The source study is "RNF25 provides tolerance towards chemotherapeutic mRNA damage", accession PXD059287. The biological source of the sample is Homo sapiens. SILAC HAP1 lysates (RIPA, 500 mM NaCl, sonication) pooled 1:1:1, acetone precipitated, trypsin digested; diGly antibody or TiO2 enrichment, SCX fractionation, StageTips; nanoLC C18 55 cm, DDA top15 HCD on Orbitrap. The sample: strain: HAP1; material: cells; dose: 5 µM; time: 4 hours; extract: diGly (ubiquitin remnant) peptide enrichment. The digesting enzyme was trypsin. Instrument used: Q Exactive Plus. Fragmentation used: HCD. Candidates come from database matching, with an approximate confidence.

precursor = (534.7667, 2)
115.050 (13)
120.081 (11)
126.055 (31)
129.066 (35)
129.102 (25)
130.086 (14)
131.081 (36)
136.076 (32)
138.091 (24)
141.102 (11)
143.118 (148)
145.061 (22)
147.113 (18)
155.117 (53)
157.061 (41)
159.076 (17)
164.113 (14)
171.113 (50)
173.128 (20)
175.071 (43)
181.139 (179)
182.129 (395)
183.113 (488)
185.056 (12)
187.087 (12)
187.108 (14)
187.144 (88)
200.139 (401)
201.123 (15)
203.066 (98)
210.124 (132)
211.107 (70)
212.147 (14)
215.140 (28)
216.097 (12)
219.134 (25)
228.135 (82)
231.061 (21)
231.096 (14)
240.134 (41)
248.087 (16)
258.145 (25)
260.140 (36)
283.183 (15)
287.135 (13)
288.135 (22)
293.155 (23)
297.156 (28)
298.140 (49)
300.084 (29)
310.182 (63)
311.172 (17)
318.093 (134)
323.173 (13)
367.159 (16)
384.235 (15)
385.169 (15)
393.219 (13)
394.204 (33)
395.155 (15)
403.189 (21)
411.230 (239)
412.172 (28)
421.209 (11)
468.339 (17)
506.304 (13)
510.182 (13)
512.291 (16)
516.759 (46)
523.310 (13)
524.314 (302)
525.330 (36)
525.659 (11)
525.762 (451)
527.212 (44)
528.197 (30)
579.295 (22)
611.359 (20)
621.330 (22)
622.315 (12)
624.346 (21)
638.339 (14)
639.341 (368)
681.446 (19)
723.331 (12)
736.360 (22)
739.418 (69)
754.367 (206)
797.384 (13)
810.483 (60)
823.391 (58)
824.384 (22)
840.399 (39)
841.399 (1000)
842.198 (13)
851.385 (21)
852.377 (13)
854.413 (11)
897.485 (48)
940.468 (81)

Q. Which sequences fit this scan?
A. QVSDDLTER[Label:13C(6)]
Probability: 0.99

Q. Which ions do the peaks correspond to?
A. 164.113 = y1-NH3; 175.071 = internal-SD-CO; 181.139 = y1; 185.056 = internal-SD-H2O; 187.108 = internal-VS; 187.144 = internal-LT-CO; 200.139 = a2; 203.066 = internal-SD; 210.124 = b2-H2O; 211.107 = b2-NH3; 215.140 = internal-LT; 228.135 = b2; 231.061 = internal-DD; 231.096 = internal-TE; 293.155 = y2-NH3; 297.156 = b3-H2O; 298.140 = b3-NH3; 300.084 = internal-SDD-H2O; 310.182 = y2; 311.172 = y5-H2O^2+; 318.093 = internal-SDD; 393.219 = y3-H2O; 394.204 = y3-NH3; 411.230 = y3; 506.304 = y4-H2O; 524.314 = y4; 525.762 = p-H2O^2+; 527.212 = b5-H2O; 528.197 = b5-NH3; 621.330 = y5-H2O; 622.315 = y5-NH3; 639.341 = y5; 736.360 = y6-H2O; 754.367 = y6; 823.391 = y7-H2O; 841.399 = y7; 940.468 = y8

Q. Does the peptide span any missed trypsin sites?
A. No.

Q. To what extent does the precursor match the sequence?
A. The m/z calculates to 534.7668, so the error is -0.2 ppm.

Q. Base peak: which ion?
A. Identity of m/z 841.399: y7 - the last 7 residues (SDDLTER), charge 1+.